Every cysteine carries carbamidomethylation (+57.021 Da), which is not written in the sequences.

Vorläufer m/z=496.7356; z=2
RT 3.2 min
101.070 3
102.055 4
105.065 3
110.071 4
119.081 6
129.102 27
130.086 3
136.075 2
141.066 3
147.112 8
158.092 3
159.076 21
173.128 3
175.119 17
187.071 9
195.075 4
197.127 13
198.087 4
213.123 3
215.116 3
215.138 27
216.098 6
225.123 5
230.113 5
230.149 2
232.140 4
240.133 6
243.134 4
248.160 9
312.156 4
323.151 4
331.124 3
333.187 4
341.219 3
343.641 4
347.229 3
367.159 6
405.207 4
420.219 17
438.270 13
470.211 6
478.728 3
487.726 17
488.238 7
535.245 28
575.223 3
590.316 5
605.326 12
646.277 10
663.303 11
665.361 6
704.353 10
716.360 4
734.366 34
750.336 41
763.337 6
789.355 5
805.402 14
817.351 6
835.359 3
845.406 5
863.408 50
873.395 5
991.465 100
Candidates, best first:
#1 ELSQDSTGR - confident, 99%
Mods: none
Molecular formula: C38H65N13O18
Mass error: -0.4 ppm
Explained intensity: 32%
Cleavages seen: 7 of 8
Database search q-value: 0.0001
Residues the ladder does not order: E1-L2
Fragment assignments: y1 (175.119) | y2 (232.140) | y3 (333.187) | y4 (420.219) | y5 (535.245) | y6 (663.303) | y7 (750.336) | b2 (243.134) | y1-NH3 (158.092) | y6-NH3 (646.277) | y6-H2O++ (323.151) | y7-NH3++ (367.159) | y8-H2O (845.406) | b2-H2O (225.123) | b3-H2O (312.156) | a1 (102.055) | a2 (215.138) | precursor-H2O++ (487.726) | int. SQD (331.124) | imm(Q) (101.070)

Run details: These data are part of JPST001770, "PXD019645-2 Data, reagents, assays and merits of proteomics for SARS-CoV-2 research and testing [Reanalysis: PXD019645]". The proteins were cleaved with trypsin. Instrument = Orbitrap Fusion Lumos.